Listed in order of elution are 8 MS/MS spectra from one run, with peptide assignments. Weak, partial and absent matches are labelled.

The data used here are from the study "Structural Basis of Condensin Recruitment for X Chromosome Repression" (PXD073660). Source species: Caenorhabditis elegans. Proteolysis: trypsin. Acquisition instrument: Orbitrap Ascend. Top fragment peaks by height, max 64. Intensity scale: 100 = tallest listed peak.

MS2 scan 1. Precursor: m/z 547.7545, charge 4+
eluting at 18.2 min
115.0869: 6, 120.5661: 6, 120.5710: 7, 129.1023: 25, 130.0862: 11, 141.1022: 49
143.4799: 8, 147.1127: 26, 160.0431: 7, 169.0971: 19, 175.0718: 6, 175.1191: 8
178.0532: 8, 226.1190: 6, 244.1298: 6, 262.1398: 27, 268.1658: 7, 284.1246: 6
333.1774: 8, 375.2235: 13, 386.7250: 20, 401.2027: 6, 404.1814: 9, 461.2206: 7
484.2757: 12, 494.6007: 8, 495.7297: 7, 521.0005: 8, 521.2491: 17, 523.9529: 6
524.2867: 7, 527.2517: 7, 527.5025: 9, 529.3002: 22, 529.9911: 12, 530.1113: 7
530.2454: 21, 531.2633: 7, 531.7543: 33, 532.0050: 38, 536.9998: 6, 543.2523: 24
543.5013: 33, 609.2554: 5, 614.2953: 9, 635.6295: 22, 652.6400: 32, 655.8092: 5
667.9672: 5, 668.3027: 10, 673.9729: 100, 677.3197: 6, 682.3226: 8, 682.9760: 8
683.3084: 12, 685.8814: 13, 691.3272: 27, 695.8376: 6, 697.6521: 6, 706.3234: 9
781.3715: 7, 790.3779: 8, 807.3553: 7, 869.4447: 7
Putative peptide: [+26.0157]-AADDRNETGRPATPTM[+15.9949]EADK
Confidence: very weak
Labelled peaks:
147.1127 y1
262.1398 y2
333.1774 y3
609.2554 y5
807.3553 y7
404.1814 y7(2+)
695.8376 y13(2+)
635.6295 y17(3+)
673.9729 y18(3+)
697.6521 y19(3+)
169.0971 b2
284.1246 b3
691.3272 b13(2+)
461.2206 b13(3+)
790.3779 b15(2+)
527.2517 b15(3+)
129.1023 y1-H2O
130.0862 y1-NH3
244.1298 y2-H2O
682.3226 b13-H2O(2+)
781.3715 b15-H2O(2+)
141.1022 a2
531.7543 parent-CH4SO(4+)
543.2523 parent-H2O(4+)
543.5013 parent-NH3(4+)
532.0050 parent-CH4SO(4+) M+1

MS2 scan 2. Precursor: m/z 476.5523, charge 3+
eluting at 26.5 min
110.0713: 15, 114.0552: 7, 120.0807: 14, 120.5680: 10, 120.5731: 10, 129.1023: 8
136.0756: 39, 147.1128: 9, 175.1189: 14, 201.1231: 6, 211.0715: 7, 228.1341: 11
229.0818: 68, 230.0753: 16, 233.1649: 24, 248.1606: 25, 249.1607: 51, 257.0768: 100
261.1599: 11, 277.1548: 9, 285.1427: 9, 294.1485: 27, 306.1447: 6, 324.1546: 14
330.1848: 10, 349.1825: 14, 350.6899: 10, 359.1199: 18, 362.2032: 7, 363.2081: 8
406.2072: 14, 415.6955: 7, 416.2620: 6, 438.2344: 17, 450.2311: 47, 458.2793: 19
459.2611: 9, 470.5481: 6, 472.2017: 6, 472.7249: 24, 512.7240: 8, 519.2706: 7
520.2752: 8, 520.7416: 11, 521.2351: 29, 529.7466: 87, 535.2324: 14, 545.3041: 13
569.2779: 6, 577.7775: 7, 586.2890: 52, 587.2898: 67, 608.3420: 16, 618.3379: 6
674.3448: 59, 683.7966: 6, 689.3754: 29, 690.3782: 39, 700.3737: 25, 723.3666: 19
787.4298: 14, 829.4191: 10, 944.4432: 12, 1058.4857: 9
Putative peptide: [+26.0157]-DDINDEIHTSSR
Confidence: strong
Mods: an acetaldehyde adduct on the N-terminus; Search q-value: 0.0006; From protein: Condensin complex subunit capg-1 (capg-1, G5EFJ4); Order taken from the database: D1-D2
Labelled peaks:
175.1189 y1
349.1825 y3
450.2311 y4
587.2898 y5
294.1485 y5(2+)
700.3737 y6
350.6899 y6(2+)
829.4191 y7
944.4432 y8
472.7249 y8(2+)
1058.4857 y9
529.7466 y9(2+)
586.2890 y10(2+)
257.0768 b2
569.2779 y5-H2O
285.1427 y5-H2O(2+)
406.2072 y7-H2O(2+)
520.7416 y9-H2O(2+)
521.2351 y9-NH3(2+)
577.7775 y10-NH3(2+)
114.0552 a1
229.0818 a2
470.5481 parent-H2O(3+)
228.1341 int(IN)
230.0753 int(ND)
359.1199 int(NDE)
472.2017 int(INDE)
110.0713 immonium H

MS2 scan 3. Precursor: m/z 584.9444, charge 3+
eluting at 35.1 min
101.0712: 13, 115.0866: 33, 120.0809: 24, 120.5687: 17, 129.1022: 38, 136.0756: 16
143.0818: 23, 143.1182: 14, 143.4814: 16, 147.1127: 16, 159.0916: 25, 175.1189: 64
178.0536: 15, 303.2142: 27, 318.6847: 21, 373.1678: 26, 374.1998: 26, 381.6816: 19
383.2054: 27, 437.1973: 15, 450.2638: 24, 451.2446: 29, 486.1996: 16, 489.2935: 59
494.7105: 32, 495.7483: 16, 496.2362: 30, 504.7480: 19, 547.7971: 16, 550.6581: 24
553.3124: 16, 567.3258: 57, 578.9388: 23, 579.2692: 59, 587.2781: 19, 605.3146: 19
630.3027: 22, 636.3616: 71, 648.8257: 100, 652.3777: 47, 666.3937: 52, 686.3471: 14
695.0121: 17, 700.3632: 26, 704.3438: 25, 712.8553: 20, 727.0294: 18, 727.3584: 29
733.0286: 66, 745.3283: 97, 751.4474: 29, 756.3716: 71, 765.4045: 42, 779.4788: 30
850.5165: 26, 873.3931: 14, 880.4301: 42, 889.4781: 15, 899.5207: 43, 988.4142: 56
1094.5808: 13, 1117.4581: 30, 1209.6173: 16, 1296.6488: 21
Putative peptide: not identified

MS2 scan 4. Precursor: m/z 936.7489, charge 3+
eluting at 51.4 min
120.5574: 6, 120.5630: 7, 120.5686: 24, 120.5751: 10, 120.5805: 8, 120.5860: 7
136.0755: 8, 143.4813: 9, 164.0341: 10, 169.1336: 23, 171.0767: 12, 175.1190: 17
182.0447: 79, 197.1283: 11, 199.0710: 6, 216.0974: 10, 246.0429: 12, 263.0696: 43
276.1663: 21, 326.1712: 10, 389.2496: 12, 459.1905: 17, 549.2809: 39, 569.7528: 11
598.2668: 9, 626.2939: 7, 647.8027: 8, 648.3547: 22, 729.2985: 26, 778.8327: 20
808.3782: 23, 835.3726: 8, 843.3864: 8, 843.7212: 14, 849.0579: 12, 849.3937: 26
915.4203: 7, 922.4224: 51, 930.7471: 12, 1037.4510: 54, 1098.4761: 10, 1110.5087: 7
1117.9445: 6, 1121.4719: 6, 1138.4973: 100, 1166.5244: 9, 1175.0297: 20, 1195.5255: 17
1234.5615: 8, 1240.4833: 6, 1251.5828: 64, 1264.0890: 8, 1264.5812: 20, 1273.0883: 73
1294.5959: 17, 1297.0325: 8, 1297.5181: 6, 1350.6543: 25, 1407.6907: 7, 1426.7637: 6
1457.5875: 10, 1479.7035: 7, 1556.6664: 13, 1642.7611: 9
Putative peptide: DM[+15.9949]PVENYDK[+58.0055]YEVLTDNC[+57.0215]VC[+57.0215]ITR
Confidence: very weak
Labelled peaks:
175.1190 y1
276.1663 y2
389.2496 y3
549.2809 y4
648.3547 y5
808.3782 y6
922.4224 y7
1037.4510 y8
1138.4973 y9
569.7528 y9(2+)
1251.5828 y10
626.2939 y10(2+)
1350.6543 y11
1479.7035 y12
1642.7611 y13
849.3937 y20(3+)
263.0696 b2
459.1905 b4
1121.4719 y9-NH3
1234.5615 y10-NH3
1166.5244 y18-H2O(2+)
1264.5812 y20-H2O(2+)
199.0710 b2-CH4SO
930.7471 parent-H2O(3+)
169.1336 int(PV-CO)
197.1283 int(PV)
326.1712 int(PVE)
136.0755 immonium Y

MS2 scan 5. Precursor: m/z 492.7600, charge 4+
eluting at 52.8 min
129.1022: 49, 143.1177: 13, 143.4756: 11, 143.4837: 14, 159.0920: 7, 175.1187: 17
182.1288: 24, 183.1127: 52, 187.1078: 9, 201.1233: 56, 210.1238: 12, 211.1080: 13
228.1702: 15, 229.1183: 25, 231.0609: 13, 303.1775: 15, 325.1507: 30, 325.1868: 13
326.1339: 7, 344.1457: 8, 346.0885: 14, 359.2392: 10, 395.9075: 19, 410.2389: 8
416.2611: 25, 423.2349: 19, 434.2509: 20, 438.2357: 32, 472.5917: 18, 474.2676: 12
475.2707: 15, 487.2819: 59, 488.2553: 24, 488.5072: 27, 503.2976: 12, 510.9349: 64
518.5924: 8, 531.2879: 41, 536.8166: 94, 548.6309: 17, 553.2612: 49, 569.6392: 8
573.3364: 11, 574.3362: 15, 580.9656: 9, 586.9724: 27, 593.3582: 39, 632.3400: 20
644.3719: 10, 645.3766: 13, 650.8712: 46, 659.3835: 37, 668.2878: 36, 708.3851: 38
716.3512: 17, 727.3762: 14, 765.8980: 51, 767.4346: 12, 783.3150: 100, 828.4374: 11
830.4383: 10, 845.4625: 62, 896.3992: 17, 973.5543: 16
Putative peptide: QVD[-18.0106]LDDDIVKWKDIQR
Confidence: weak
Other possibilities: QVDLD[-18.0106]DDIVKWKDIQR (very weak)
The doubt is over which residue is modified.
From protein: Condensin complex subunit 1 (dpy-28, Q9U2M1)
Labelled peaks (best match):
175.1187 y1
303.1775 y2
416.2611 y3
531.2879 y4
659.3835 y5
845.4625 y6
423.2349 y6(2+)
973.5543 y7
487.2819 y7(2+)
325.1868 y7(3+)
536.8166 y8(2+)
593.3582 y9(2+)
395.9075 y9(3+)
650.8712 y10(2+)
434.2509 y10(3+)
708.3851 y11(2+)
472.5917 y11(3+)
765.8980 y12(2+)
510.9349 y12(3+)
548.6309 y13(3+)
580.9656 y14(3+)
325.1507 b3
438.2357 b4
553.2612 b5
668.2878 b6
783.3150 b7
896.3992 b8
828.4374 y6-NH3
210.1238 b2-H2O
211.1080 b2-NH3
410.2389 a4
488.2553 parent-H2O(4+)
488.5072 parent-NH3(4+)
201.1233 int(LD-CO)
228.1702 int(VK)
229.1183 int(LD)
231.0609 int(DD)
326.1339 int(D[-18.0106]LD)
344.1457 int(LDD)
346.0885 int(DDD)
159.0920 immonium W

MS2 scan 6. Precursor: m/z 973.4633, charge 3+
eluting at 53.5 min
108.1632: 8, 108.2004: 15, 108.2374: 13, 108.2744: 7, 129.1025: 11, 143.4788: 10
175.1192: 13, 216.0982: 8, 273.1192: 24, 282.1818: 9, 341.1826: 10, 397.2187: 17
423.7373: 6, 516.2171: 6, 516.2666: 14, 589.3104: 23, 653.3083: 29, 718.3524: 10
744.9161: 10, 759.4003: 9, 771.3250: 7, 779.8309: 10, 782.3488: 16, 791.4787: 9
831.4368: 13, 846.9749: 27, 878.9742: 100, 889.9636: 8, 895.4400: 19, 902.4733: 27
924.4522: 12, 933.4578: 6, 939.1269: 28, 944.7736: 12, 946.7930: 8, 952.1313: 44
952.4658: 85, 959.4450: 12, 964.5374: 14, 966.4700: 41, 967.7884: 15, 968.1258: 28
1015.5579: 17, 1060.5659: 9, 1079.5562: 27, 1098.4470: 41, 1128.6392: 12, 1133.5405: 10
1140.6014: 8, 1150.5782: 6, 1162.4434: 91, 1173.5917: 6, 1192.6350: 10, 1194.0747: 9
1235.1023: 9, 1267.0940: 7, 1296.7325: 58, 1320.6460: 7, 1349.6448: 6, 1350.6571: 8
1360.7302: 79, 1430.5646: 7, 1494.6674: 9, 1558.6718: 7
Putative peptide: TNGIMTGGYNDPGNKPALIALEPM[+15.9949]YAR, carrying a potassium ion in place of a proton (+37.956 Da) at an undetermined site
Confidence: strong
From protein: Mitotic chromosome and X-chromosome-associated protein mix-1 (mix-1, Q09591)
Labelled peaks:
175.1192 y1
653.3083 y5
782.3488 y6
895.4400 y7
966.4700 y8
1079.5562 y9
1192.6350 y10
1360.7302 y12
744.9161 y13(2+)
878.9742 y16(2+)
1267.0940 y23(2+)
216.0982 b2
273.1192 b3
1162.4434 b11
1430.5646 b14
779.8309 b15(2+)
1133.5405 b22(2+)
589.3104 y5-CH4SO
718.3524 y6-CH4SO
831.4368 y7-CH4SO
902.4733 y8-CH4SO
1015.5579 y9-CH4SO
1128.6392 y10-CH4SO
1296.7325 y12-CH4SO
846.9749 y16-CH4SO(2+)
952.1313 parent-CH4SO(3+)
967.7884 parent-NH3(3+)
282.1818 int(PAL)
397.2187 int(PGNK)
952.4658 parent-CH4SO(3+) M+1
968.1258 parent-NH3(3+) M+1

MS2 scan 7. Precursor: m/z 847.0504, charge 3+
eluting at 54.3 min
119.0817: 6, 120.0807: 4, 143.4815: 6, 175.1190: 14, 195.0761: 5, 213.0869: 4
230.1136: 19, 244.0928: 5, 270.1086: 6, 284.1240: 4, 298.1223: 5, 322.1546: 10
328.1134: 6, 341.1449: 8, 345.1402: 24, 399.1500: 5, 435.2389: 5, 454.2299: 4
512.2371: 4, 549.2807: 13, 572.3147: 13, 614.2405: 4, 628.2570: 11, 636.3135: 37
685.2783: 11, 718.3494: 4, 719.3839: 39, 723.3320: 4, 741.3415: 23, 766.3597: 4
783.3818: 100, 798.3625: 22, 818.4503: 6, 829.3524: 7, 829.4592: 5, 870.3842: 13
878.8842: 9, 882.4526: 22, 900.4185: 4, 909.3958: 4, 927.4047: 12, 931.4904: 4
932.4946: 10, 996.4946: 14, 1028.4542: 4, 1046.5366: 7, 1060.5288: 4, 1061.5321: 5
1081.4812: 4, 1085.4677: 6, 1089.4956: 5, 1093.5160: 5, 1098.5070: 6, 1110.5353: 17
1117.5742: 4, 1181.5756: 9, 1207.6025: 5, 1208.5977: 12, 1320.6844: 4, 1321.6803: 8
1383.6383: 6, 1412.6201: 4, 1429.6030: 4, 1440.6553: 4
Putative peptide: TQDPDAIEGTASD[+57.0215]ANNVFSNLM[+15.9949]R
Confidence: moderate
Labelled peaks:
175.1190 y1
322.1546 y2
435.2389 y3
549.2807 y4
636.3135 y5
783.3818 y6
882.4526 y7
996.4946 y8
1110.5353 y9
1181.5756 y10
1440.6553 y12
230.1136 b2
345.1402 b3
628.2570 b6
741.3415 b7
870.3842 b8
927.4047 b9
1028.4542 b10
1429.6030 b14
572.3147 y5-CH4SO
719.3839 y6-CH4SO
766.3597 y6-NH3
818.4503 y7-CH4SO
932.4946 y8-CH4SO
1046.5366 y9-CH4SO
1093.5160 y9-NH3
1117.5742 y10-CH4SO
798.3625 y14-NH3(2+)
1089.4956 y20-NH3(2+)
213.0869 b2-NH3
328.1134 b3-NH3
723.3320 b7-H2O
909.3958 b9-H2O
1081.4812 b11-H2O
244.0928 int(QD)
284.1240 int(PDA)
341.1449 int(QDP)
399.1500 int(DPDA)
120.0807 immonium F

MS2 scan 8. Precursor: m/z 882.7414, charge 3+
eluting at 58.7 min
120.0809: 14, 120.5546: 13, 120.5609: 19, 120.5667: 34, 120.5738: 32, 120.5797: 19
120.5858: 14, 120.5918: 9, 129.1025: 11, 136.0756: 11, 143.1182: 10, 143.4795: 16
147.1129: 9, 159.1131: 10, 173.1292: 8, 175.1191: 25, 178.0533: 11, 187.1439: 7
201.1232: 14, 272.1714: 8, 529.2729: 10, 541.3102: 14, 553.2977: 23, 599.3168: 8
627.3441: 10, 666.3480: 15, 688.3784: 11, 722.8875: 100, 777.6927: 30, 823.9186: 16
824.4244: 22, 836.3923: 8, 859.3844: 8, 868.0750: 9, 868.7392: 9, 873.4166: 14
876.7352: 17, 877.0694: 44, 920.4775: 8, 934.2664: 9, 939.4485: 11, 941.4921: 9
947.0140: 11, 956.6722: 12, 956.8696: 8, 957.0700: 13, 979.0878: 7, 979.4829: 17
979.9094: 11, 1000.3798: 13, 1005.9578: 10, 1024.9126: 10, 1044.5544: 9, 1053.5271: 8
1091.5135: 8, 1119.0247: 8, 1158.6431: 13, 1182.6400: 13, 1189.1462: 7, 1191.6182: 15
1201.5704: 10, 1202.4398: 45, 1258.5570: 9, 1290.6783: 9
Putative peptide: LSDFGLDDDSDLPEFNRFPPATR and a sodium ion in place of a proton (+21.982 Da), position not fixed by the fragments
Confidence: weak
Labelled peaks:
175.1191 y1
541.3102 y5
688.3784 y6
553.2977 y9(2+)
666.3480 y11(2+)
722.8875 y12(2+)
823.9186 y14(2+)
777.6927 y20(3+)
201.1232 b2
1000.3798 b9
1202.4398 b11
941.4921 y8-NH3
1258.5570 y22-NH3(2+)
173.1292 a2
876.7352 parent-H2O(3+)
877.0694 parent-NH3(3+)
120.0809 immonium F
824.4244 y14(2+) M+1